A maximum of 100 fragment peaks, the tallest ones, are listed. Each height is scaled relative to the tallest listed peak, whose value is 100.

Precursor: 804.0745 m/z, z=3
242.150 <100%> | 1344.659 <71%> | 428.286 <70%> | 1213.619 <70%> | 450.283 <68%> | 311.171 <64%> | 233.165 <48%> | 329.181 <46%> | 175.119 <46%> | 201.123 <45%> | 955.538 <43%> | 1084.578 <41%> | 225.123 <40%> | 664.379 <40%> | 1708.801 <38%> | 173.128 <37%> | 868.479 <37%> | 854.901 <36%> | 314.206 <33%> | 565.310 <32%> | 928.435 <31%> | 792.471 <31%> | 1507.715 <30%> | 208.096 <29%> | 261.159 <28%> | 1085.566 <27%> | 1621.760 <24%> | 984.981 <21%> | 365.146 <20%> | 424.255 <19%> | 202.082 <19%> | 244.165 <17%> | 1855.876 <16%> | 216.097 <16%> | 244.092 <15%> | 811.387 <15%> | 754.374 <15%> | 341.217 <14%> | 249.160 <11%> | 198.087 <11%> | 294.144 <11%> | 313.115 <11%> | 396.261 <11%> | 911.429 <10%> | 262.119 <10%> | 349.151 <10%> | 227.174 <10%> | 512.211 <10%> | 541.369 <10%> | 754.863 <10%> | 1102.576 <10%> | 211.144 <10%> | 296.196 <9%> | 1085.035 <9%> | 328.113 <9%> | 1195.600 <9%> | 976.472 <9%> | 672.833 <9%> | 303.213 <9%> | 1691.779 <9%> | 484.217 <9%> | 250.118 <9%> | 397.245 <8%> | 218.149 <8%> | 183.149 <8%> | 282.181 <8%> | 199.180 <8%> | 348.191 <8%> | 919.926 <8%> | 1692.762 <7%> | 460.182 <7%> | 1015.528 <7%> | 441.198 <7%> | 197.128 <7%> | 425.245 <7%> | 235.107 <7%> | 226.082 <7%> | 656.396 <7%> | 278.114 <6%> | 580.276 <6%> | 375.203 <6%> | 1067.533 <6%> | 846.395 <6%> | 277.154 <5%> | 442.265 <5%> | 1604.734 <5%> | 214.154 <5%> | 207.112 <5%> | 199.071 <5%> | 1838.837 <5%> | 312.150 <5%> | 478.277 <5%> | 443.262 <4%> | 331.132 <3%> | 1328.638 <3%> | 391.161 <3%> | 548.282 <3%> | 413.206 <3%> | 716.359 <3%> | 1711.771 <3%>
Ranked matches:
#1 LQSILFSNYMEEYKVDFKR (almost certain)
Modified residues: none | Elemental formula: C111H168N26O32S | Precursor mass error: -0.9 ppm | Intensity explained: 73% | Bonds covered: 17 of 18 | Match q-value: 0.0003 | Species: Saccharomyces cerevisiae | Observed mass: 2409.202 Da | Residues whose order the peaks leave open: L1-Q2
Peaks accounted for:
173.128,internal SI-CO
175.119,y1
198.087,internal QS-H2O
199.180,internal IL-CO
201.123,internal SI
202.082,internal SN
207.112,internal FS-CO
214.154,a2
216.097,internal QS
225.123,b2-NH3
227.174,internal IL
233.165,internal LF-CO
235.107,internal FS
242.150,b2
250.118,internal NY-CO
261.159,internal LF
278.114,internal NY
296.196,internal SIL-H2O
303.213,y2
311.171,b3-H2O
314.206,internal SIL
329.181,b3
348.191,internal LFS
349.151,internal FSN
365.146,internal SNY
424.255,b4-H2O
442.265,b4
450.283,y3
512.211,internal FSNY
548.282,y4-NH3
565.310,y4
664.379,y5
672.833,y10^2
792.471,y6
811.387,y12^2
846.395,y13-NH3^2
854.901,y13^2
919.926,y14-NH3^2
928.435,y14^2
955.538,y7
976.472,y15-NH3^2
984.981,y15^2
1084.578,y8
1085.035,y17^2
1195.600,y9-H2O
1213.619,y9
1344.659,y10
1507.715,y11
1604.734,y12-NH3
1621.760,y12
1691.779,y13-NH3
1708.801,y13
1838.837,y14-NH3
1855.876,y14

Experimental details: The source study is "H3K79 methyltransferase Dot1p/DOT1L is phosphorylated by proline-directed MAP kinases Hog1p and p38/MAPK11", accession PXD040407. Source organism: Saccharomyces cerevisiae. Sample details: material: purified Dot1p protein (gel band). The sample was digested using trypsin. Data were collected on Q Exactive HF.